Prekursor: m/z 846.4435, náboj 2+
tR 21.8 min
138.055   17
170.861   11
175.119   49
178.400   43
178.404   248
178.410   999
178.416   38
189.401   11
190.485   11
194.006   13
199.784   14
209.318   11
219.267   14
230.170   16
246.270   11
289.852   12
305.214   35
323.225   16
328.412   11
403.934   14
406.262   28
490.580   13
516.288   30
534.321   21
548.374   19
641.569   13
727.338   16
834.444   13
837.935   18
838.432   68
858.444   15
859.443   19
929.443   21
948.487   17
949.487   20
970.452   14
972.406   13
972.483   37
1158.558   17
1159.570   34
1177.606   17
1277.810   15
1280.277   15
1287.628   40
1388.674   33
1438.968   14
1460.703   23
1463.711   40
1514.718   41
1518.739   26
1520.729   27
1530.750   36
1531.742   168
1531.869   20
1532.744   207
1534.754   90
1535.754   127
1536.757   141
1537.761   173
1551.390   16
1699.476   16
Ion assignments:
175.12 y_1
972.48 y_8
305.21 tag ion
1159.57 b_7-NH3
516.29 y_4
406.26 b_1
534.32 b_2
949.49 b_5 M+1
837.94 parent-NH3++
948.49 b_5
1158.56 y_9
858.44 y_7
834.44 b_4
Call: (+304.21)-TQWNNVENLNR
Estimated confidence: strong, 90%
Chemical formula: C66[13C]7H115N21[15N]2O23; Calculated monoisotopic mass: 1690.8712 Da; Mass error: +0.8 ppm; Protein's organism: Homo sapiens; Observed mass: 1690.872 Da; Stretches of unproven order: V6-E7, N8-N10

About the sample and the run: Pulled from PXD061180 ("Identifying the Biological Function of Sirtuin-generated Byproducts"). This sample is of Homo sapiens origin. Experimental condition: strain: HCT116; material: cell lysate; extract: soluble fraction after 48-58 °C heat gradient; multiplexed treatments: water control, O-acetyl-ADP-ribose, ADP-ribose, nicotinamide, NAD, AMP (1 mM each). Proteins were digested with trypsin. Acquisition details: instrument Orbitrap Fusion Lumos, fragmentation HCD.